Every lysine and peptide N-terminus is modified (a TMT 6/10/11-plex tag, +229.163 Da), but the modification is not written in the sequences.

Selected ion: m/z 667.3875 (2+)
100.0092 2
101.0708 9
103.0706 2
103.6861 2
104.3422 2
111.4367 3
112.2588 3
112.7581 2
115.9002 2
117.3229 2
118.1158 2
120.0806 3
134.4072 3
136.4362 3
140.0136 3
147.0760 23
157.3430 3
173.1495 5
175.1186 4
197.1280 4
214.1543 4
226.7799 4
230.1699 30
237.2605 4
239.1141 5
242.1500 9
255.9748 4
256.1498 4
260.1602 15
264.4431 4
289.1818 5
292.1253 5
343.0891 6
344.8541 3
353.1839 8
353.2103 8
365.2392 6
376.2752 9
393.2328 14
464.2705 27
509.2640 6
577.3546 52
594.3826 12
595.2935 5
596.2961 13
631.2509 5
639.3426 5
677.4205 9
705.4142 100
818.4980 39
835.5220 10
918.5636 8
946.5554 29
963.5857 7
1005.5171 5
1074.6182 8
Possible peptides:
#1 YALQLQQIQ | confident
Mods: only the fixed ones
Formula: C58[13C]4H101N14[15N]O17
Calculated mass: 1332.7604 Da
Precursor error: +0.0 ppm
Matched intensity: 66%
Bond coverage: 8 of 8
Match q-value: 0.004
Measured neutral mass: 1332.760 Da
Cleavage: one end was not made by the enzyme
Fragment annotation:
101.0708 → imm. Q
147.0760 → y1+
230.1699 → intact tag
242.1500 → y2-H2O+
260.1602 → y2+
365.2392 → a1+
393.2328 → b1+
464.2705 → b2+
577.3546 → b3+
677.4205 → a4+
705.4142 → b4+
818.4980 → b5+
918.5636 → a6+
946.5554 → b6+
1074.6182 → b7+

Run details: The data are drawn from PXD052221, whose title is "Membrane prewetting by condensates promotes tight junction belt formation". The sample was obtained from Canis lupus familiaris. Sample details: strain: MDCK-II. The sample was digested using trypsin. Instrument of acquisition: Orbitrap Fusion Lumos.